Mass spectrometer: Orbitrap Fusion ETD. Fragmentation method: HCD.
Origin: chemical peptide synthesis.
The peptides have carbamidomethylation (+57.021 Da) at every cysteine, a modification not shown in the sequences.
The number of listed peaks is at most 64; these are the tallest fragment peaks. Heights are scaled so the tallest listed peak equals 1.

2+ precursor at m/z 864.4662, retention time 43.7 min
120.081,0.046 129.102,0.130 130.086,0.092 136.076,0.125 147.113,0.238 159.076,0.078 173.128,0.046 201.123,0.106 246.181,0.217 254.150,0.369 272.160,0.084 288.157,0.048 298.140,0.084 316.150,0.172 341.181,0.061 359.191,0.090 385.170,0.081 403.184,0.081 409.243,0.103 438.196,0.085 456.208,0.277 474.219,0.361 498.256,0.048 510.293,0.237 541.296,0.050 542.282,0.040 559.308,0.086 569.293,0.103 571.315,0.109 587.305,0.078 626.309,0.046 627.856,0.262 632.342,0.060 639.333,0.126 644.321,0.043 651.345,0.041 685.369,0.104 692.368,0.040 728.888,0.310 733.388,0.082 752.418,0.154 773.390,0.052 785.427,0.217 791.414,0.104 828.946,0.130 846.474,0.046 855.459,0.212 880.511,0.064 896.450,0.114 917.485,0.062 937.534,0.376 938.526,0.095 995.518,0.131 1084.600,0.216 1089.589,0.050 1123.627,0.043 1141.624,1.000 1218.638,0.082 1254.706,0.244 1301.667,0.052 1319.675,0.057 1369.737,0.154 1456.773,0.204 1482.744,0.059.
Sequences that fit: {"ASLSDIGFGKLETYVK": 0.99}
Chemical formula: C79H126N18O25
Monoisotopic mass: 1726.9142 Da
Precursor mass error: +2.1 ppm
Backbone bonds with an ion: 15 of 15
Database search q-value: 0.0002
Residues whose order the peaks leave open: none
Interpreted peaks:
120.081,0.046(immonium F) 129.102,0.130(y1-18) 130.086,0.092(y1-17) 136.076,0.125(immonium Y) 147.113,0.238(y1) 159.076,0.078(b2) 173.128,0.046(int. SL-28) 201.123,0.106(int. SL) 246.181,0.217(y2) 254.150,0.369(b3-18) 272.160,0.084(b3) 288.157,0.048(int. SLS) 298.140,0.084(int. LSD-18) 316.150,0.172(int. LSD) 341.181,0.061(b4-18) 359.191,0.090(b4) 385.170,0.081(none) 403.184,0.081(int. SLSD) 409.243,0.103(y3) 438.196,0.085(none) 456.208,0.277(b5-18) 474.219,0.361(b5) 498.256,0.048(none) 510.293,0.237(y4) 541.296,0.050(none) 542.282,0.040(none) 559.308,0.086(a6) 569.293,0.103(b6-18) 571.315,0.109(y10(2+)) 587.305,0.078(b6) 626.309,0.046(b7-18) 627.856,0.262(y11(2+)) 632.342,0.060(none) 639.333,0.126(y5) 644.321,0.043(b7) 651.345,0.041(b13-18(2+)) 685.369,0.104(y12(2+)) 692.368,0.040(none) 728.888,0.310(y13(2+)) 733.388,0.082(none) 752.418,0.154(y6) 773.390,0.052(none) 785.427,0.217(y14(2+)) 791.414,0.104(none) 828.946,0.130(y15(2+)) 846.474,0.046(none) 855.459,0.212(precursor-18(2+)) 880.511,0.064(y7) 896.450,0.114(none) 917.485,0.062(none) 937.534,0.376(y8) 938.526,0.095(y8 iso1) 995.518,0.131(none) 1084.600,0.216(y9) 1089.589,0.050(b11) 1123.627,0.043(none) 1141.624,1.000(y10) 1218.638,0.082(b12) 1254.706,0.244(y11) 1301.667,0.052(b13-18) 1319.675,0.057(b13) 1369.737,0.154(y12) 1456.773,0.204(y13) 1482.744,0.059(b14).